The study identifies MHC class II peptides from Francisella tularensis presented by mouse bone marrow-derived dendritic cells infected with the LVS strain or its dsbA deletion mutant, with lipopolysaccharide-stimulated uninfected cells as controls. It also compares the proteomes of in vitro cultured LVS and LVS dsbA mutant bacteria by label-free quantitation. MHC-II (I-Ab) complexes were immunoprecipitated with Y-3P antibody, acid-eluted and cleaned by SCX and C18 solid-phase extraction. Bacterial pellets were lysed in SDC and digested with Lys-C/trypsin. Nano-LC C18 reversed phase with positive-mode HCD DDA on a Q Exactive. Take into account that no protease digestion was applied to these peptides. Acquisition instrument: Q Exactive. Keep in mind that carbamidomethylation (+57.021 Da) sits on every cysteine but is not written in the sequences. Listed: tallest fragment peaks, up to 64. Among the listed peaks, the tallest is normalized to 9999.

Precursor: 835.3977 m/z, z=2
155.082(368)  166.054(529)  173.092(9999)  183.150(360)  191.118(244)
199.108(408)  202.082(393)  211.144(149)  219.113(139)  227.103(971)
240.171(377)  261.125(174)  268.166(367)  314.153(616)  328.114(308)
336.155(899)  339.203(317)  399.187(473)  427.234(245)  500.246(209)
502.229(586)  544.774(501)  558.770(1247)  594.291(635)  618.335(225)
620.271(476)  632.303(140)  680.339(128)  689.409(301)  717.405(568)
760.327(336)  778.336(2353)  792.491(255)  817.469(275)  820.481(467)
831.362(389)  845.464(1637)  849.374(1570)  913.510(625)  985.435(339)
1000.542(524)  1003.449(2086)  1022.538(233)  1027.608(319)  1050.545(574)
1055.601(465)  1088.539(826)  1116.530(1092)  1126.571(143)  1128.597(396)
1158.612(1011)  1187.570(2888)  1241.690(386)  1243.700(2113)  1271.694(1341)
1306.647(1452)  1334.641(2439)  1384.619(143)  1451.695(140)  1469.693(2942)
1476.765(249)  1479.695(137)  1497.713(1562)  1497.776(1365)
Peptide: EVDRYDAPGIAFYPG
Confidence in the match: secure
Chemical formula: C77H108N18O24
Monoisotopic mass: 1668.7784 Da
Error: +1.5 ppm
Intensity explained: 59%
Bond coverage: 8 of 14
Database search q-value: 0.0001
Protein's organism: Mus musculus
Stretches of unproven order: E1-R4, Y5-D6, P8-G9, P14-G15
Labelled peaks: 155.082 = y2-H2O | 173.092 = y2 | 191.118 = int(AF-CO) | 219.113 = int(AF) | 261.125 = int(YP) | 268.166 = int(PGI) | 336.155 = y3 | 339.203 = int(APGI) | 500.246 = b4 | 502.229 = b9^2+ | 558.770 = b10^2+ | 594.291 = b11^2+ | 760.327 = b6-H2O | 778.336 = b6 | 831.362 = b7-H2O | 849.374 = b7 | 985.435 = b9-H2O | 1003.449 = b9 | 1088.539 = a10 | 1116.530 = b10 | 1187.570 = b11 | 1306.647 = a12 | 1334.641 = b12 | 1479.695 = b13-H2O | 1497.713 = b13